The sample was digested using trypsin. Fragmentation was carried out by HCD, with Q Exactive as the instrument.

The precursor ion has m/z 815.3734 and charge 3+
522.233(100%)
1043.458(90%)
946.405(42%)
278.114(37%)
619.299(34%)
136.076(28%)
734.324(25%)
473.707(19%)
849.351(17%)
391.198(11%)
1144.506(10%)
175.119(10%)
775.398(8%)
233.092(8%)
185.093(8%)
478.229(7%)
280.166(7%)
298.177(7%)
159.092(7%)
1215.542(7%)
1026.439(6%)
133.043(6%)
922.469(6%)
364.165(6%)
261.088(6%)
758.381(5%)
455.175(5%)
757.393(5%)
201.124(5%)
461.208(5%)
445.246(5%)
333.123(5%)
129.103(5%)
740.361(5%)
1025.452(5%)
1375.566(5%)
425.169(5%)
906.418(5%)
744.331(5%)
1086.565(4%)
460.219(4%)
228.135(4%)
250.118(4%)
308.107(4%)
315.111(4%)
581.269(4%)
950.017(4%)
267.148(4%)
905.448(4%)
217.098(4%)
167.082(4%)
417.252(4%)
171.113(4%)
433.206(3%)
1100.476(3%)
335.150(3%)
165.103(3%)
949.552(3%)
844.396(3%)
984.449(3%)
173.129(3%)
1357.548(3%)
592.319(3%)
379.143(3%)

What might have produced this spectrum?
YNLSPSIFFC(cam)ATPPDDGNLC(cam)R, 99%

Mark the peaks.
y9²⁺ = 522.233, y9 = 1043.458, y8 = 946.405, b2 = 278.114, y5 = 619.299, Imm-Y = 136.076, y6 = 734.324, y8²⁺ = 473.707, y7 = 849.351, b3 = 391.198, y10 = 1144.506, y1 = 175.119, b7 = 775.398, internal SP = 185.093, b4 = 478.229, internal LSP-H2O = 280.166, internal LSP = 298.177, y11 = 1215.542, y9-NH3 = 1026.439, Imm-C(cam) = 133.043, b8 = 922.469, b2-NH3 = 261.088, internal FFC(cam) = 455.175, b7-H2O = 757.393, internal LS = 201.124, b4-NH3 = 461.208, internal PSIF = 445.246, internal C(cam)AT = 333.123, y9-H2O = 1025.452, y12 = 1375.566, internal PPDD = 425.169, b4-H2O = 460.219, internal NL = 228.135, a2 = 250.118, internal FC(cam) = 308.107, internal C(cam)AT-H2O = 315.111, b8-NH3 = 905.448, internal SP-H2O = 167.082, y2 = 335.150, internal LS-CO = 173.129, internal FC(cam)A = 379.143

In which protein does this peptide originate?
Sorbitol dehydrogenase (SORD, Q00796), residues 111 to 131.

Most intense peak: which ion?
The peak at m/z 522.233 is y9²⁺: the last 9 residues (PPDDGNLCR), charge 2+.